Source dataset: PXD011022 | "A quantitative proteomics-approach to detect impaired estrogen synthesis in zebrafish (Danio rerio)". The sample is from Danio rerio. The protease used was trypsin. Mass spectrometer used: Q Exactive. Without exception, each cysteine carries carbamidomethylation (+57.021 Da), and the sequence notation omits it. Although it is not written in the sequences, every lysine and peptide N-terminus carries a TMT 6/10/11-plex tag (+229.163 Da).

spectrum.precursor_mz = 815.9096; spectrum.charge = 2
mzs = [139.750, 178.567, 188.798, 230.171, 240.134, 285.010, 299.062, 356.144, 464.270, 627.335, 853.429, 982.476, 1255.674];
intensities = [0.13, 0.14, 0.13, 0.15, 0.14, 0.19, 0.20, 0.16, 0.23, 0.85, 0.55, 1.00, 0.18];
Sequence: SFYPEEISSMVL
Certainty: 0.80
Other candidates: anything else (0.20)
Observed mass: 1629.805 Da
Peak identities: 982.476 (b6); 627.335 (b3); 853.429 (b5); 464.270 (b2); 356.144 (internal-PEE); 230.171 (whole tag)